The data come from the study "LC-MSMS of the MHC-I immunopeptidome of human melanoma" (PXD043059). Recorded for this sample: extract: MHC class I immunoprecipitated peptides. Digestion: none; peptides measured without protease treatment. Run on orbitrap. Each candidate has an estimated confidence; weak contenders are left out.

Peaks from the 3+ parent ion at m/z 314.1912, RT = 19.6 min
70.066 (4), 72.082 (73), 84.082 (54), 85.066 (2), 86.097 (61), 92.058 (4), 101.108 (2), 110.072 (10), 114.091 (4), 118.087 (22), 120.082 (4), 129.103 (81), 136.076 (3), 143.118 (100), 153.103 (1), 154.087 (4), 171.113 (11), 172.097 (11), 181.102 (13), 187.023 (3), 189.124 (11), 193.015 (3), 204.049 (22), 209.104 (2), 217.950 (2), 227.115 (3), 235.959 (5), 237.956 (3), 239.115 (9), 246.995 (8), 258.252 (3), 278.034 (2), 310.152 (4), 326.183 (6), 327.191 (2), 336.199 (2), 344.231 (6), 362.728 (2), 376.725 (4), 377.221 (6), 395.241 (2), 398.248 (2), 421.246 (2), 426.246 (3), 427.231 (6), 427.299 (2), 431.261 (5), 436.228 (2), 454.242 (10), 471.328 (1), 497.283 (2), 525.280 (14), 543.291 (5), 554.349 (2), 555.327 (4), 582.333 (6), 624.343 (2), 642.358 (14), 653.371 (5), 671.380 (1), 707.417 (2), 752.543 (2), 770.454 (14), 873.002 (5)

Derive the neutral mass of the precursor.
939.552 Da, the result of (m/z minus 1.00728) times 3.

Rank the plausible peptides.
* GLKSKTHAV	confident, 99%

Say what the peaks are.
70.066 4 ?
72.082 73 immonium V
84.082 54 immonium K-NH3
85.066 2 ?
86.097 61 immonium L/I
92.058 4 ?
101.108 2 immonium K
110.072 10 immonium H
114.091 4 ?
118.087 22 y1
120.082 4 ?
129.103 81 ?
136.076 3 ?
143.118 100 a2
153.103 1 b2-H2O
154.087 4 ?
171.113 11 b2
172.097 11 ?
181.102 13 ?
187.023 3 ?
189.124 11 y2
193.015 3 ?
204.049 22 ?
209.104 2 int HA
217.950 2 ?
227.115 3 ?
235.959 5 ?
237.956 3 ?
239.115 9 int TH
246.995 8 ?
258.252 3 ?
278.034 2 ?
310.152 4 int THA
326.183 6 y3
327.191 2 ?
336.199 2 ?
344.231 6 int KSK
362.728 2 ?
376.725 4 b7++
377.221 6 y7-NH3++
395.241 2 ?
398.248 2 ?
421.246 2 ?
426.246 3 ?
427.231 6 y4
427.299 2 ?
431.261 5 ?
436.228 2 ?
454.242 10 int SKTH
471.328 1 ?
497.283 2 ?
525.280 14 ?
543.291 5 ?
554.349 2 ?
555.327 4 y5
582.333 6 ?
624.343 2 y6-H2O
642.358 14 y6
653.371 5 ?
671.380 1 ?
707.417 2 ?
752.543 2 ?
770.454 14 y7
873.002 5 ?